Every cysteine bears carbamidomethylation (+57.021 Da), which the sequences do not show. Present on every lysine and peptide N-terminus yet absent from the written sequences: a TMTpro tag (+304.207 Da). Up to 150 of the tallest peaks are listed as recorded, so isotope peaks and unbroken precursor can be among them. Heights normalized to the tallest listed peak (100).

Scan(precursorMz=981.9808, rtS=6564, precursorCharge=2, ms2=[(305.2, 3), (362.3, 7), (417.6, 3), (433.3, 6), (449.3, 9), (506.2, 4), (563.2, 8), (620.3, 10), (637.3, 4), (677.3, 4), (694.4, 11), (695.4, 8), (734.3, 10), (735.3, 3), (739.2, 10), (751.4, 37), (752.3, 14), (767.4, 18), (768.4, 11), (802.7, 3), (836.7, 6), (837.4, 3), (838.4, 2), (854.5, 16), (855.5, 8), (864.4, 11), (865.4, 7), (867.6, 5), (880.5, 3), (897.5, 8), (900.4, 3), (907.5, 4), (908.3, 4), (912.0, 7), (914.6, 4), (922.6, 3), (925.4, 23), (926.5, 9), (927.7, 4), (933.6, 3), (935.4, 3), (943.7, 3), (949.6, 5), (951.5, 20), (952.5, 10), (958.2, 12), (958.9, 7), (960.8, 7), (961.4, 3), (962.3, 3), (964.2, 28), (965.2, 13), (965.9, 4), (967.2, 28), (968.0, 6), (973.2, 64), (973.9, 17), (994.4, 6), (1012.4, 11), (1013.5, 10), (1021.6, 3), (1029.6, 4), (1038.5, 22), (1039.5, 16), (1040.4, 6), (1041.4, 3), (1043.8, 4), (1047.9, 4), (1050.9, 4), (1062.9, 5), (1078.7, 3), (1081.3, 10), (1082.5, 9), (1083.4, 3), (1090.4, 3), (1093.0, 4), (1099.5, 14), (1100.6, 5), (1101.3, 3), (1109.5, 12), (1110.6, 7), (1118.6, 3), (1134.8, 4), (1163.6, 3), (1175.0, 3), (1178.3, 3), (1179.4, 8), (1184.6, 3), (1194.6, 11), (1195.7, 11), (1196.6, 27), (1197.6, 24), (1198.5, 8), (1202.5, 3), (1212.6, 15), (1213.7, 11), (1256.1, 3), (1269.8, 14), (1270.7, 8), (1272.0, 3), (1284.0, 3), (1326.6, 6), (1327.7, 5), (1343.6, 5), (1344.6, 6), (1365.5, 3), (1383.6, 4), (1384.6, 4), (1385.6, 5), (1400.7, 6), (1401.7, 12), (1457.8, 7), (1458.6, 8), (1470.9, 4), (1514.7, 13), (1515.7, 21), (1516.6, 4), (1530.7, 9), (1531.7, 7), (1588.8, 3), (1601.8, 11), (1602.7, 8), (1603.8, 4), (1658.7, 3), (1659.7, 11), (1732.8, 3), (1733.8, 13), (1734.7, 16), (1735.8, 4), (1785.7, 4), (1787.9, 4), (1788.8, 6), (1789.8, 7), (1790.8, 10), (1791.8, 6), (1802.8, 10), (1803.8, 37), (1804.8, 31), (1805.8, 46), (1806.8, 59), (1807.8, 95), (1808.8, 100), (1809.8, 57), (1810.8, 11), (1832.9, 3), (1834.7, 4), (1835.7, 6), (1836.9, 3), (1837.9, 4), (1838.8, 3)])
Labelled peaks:
* 973.2 = prec-H2O^2
* 751.4 = y9
* 1196.6 = y14
* 1197.6 = y14 13C
* 925.4 = b8
* 1038.5 = y12
* 951.5 = y11
* 767.4 = b6
* 973.9 = prec-NH3^2
* 1039.5 = y12 13C
* 854.5 = b7
* 1212.6 = b11
* 752.3 = y9 13C
* 1099.5 = b10
* 1514.7 = y18
* 1109.5 = y13
* 1012.4 = b9
* 864.4 = y10
* 1194.6 = b11-H2O
* 1601.8 = y19
* 1213.7 = b11 13C
* 694.4 = y8
* 768.4 = b6 13C
* 620.3 = b5
* 952.5 = y11 13C
* 734.3 = y9-NH3
* 1530.7 = b15
* 926.5 = b8 13C
* 449.3 = b2
* 563.2 = b4 or y6-NH3
* 855.5 = b7 13C
* 897.5 = a8
* 1602.7 = y19 13C
* 865.4 = y10 13C
* 1531.7 = b15 13C
* 1110.6 = y13 13C
* 1789.8 = b19 13C
* 362.3 = b1
* 1788.8 = b19
* 433.3 = y5
* 994.4 = b9-H2O
* 1400.7 = y16
* 1343.6 = y15
* 1100.6 = b10 13C
* 637.3 = y7
* 677.3 = y8-NH3
* 907.5 = b8-H2O
* 735.3 = y9-NH3 13C
* 1021.6 = y12-NH3
* 1184.6 = a11
Potential peptides:
  GSGGGFSASSLGGGFGGGSR (firm)
Modified residues: only the fixed ones
Molecular formula: C76[13C]7H128N24[15N]2O29
Calculated monoisotopic mass: 1961.9516 Da
Precursor mass error: -2.3 ppm
Explained intensity: 38%
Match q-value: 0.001
Protein: Keratin, type I cytoskeletal 9 (KRT9, P35527)
Residues: 76-95
Taxon: Homo sapiens
Specificity: one end was not made by the enzyme
Residues whose order the peaks leave open: G14-F15, G16-S19

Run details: This sample is of Homo sapiens origin. Sample details: strain: HEK293A; material: cells; extract: streptavidin pulldown of biotinylated proteins; multiplexed conditions: Galphaq(Q209L)-TurboID, Galphaq(wild type)-TurboID, TurboID-CaaX control. Enzyme used for proteolysis: trypsin. Mass spectrometer: Orbitrap Fusion. Fragmentation method: CID. Fragment m/z values are accurate only to about 0.5.